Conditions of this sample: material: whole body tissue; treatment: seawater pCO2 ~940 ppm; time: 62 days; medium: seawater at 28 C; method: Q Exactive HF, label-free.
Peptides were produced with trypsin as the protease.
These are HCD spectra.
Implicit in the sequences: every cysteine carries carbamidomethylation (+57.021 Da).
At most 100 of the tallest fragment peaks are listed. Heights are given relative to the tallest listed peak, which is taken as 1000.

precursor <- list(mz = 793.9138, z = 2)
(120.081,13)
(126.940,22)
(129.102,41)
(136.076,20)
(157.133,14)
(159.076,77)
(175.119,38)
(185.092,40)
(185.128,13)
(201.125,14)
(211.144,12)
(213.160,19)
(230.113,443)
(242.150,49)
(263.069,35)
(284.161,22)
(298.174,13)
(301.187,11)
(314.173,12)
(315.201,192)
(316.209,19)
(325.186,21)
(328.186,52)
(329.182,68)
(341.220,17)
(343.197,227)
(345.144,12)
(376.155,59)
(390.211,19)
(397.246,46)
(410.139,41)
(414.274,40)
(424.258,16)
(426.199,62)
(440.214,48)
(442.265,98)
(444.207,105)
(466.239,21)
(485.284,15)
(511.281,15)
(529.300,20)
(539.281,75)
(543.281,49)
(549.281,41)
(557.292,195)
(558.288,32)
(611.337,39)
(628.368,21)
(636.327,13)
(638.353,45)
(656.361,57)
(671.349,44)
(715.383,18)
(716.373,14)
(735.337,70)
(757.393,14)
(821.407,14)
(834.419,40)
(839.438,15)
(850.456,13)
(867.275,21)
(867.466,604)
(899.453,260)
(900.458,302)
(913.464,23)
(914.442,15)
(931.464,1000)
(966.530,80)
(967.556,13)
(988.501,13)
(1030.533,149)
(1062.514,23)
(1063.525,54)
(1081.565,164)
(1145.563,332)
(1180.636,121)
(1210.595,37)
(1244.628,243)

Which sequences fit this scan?
1. TGAIVDVPVGEGM[Oxidation]LGR [99%]

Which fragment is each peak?
y9 = 931.464; y9-64 = 867.466; b3 = 230.113; y11 = 1145.563; y12 = 1244.628; b4 = 343.197; b6 = 557.292; a4 = 315.201; y11-64 = 1081.565; y10 = 1030.533; y12-64 = 1180.636; b5 = 442.265; y10-64 = 966.530; b2 = 159.076; b6-18 = 539.281; y7 = 735.337; b7 = 656.361; internal IVD = 328.186; internal GAI = 242.150; internal PVGEG = 440.214; b7-18 = 638.353; y7-64 = 671.349; y5 = 549.281; y8 = 834.419; y1 = 175.119; y9-18 = 913.464; y9(2+) = 466.239; a7 = 628.368; b4-18 = 325.186; a6 = 529.300; internal IV = 213.160; internal GAIV = 341.220; b5-18 = 424.258; y5-64 = 485.284; y9-17 = 914.442; internal AI-28 = 157.133; internal AI = 185.128